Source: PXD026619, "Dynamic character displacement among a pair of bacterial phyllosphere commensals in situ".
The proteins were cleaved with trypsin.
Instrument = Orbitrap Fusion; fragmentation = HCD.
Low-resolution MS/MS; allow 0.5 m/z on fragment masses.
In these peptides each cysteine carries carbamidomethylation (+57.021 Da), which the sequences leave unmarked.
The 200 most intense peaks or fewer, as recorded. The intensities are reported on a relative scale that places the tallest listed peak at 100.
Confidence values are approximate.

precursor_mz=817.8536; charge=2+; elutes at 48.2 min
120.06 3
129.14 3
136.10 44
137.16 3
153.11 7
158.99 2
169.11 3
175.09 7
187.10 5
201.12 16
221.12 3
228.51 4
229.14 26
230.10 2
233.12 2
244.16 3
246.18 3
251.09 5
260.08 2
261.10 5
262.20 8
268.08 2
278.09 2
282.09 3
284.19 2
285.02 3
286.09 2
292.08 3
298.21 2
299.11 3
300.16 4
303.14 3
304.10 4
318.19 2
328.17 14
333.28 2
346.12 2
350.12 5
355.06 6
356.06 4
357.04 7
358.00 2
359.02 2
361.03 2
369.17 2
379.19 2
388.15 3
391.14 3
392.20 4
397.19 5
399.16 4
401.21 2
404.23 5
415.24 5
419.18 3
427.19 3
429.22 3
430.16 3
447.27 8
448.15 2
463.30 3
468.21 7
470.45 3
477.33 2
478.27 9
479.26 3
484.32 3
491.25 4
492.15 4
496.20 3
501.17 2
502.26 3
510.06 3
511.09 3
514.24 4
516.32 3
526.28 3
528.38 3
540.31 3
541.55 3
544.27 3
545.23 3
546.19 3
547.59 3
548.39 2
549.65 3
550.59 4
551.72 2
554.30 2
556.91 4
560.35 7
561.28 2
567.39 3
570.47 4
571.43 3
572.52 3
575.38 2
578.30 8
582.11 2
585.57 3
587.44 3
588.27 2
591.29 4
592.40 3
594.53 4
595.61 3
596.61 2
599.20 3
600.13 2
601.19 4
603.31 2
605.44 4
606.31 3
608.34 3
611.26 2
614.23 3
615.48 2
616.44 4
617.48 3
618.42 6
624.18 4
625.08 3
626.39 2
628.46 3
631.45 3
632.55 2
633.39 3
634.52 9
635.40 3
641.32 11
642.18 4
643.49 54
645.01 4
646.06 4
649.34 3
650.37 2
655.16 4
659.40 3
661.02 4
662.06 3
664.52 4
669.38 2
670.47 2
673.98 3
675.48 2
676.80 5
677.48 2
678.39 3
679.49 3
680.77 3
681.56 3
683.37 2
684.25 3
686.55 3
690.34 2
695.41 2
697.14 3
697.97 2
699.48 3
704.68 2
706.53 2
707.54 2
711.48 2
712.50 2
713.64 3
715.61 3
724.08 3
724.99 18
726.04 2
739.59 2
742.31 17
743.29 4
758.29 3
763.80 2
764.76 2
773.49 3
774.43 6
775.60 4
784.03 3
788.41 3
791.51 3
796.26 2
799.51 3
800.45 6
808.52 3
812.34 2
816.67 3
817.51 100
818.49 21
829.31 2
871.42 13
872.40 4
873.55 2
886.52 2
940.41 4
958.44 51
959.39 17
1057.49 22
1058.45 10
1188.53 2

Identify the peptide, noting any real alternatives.
ADYPMVSETYSESR, 99%

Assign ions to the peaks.
136.10 (imm(Y)), 169.11 (b2-H2O), 175.09 (y1), 187.10 (b2), 262.20 (y2), 350.12 (b3), 391.14 (y3), 429.22 (b4-H2O), 447.27 (b4), 448.15 (b4 isotope), 478.27 (y4), 479.26 (y4 isotope), 560.35 (b5-H2O), 561.28 (b5-H2O isotope), 578.30 (b5), 634.52 (y11-H2O 2+), 641.32 (y5), 642.18 (y5 isotope), 643.49 (y11 2+), 649.34 (a6), 724.99 (y12 2+), 742.31 (y6), 743.29 (y6 isotope), 871.42 (y7), 872.40 (y7 isotope), 940.41 (y8-H2O), 958.44 (y8), 959.39 (y8 isotope), 1057.49 (y9), 1058.45 (y9 isotope), 1188.53 (y10)

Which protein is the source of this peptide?
MucR family transcriptional regulator (HKX05_19785, A0A7Y7UTH1, Sphingomonas sanguinis), residues 117 to 130; number of other genes with the same peptide: 3.

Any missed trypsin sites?
It has none.